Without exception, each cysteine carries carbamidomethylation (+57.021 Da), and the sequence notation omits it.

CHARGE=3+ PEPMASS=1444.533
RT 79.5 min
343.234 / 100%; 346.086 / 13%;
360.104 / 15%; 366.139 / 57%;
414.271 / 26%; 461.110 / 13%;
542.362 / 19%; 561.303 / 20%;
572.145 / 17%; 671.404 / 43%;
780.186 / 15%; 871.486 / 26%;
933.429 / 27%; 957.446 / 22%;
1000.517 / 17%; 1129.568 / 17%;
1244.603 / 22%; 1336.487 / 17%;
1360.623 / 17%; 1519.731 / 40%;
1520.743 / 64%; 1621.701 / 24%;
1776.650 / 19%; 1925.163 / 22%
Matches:
1) VKLAADEDDDDDDEDDDDEDDDDDDFDDEEAEEKAPVK 0.90
PTMs: none
Formula: C171H247N41O91
Calculated monoisotopic mass: 4330.5960 Da
Explained intensity: 59%
Cleavages seen: 12 of 37
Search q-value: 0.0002
Precursor neutral mass: 4330.577 Da
Order not fixed by the main ion series: V1-A5, D6-D9, D10-D16, D17-D24, D25-D27, A31-E32, P36-K38
Matched peaks: 343.234 -> y3 | 414.271 -> y4 | 542.362 -> y5 | 671.404 -> y6 | 871.486 -> y8 | 1000.517 -> y9 | 1129.568 -> y10 | 1244.603 -> y11 | 1621.701 -> y14 | 1925.163 -> y33 2+ | 957.446 -> b9 | 1776.650 -> b16 | 346.086 -> int(DDD) | 360.104 -> int(DED) | 461.110 -> int(DDDD)

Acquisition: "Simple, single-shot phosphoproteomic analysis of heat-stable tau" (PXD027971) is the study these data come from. The study covers Macaca mulatta and Rattus norvegicus. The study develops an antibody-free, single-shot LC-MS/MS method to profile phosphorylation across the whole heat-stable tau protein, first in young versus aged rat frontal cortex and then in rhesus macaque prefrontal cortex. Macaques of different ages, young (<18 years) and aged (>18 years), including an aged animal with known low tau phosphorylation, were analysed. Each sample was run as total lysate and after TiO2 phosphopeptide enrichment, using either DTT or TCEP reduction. The sample: material: dorsolateral prefrontal cortex; time: 7 years of age; age group: young; extract: heat-stable fraction, TiO2 phosphopeptide enrichment. The sample was digested using trypsin. Analysis was carried out on Q Exactive.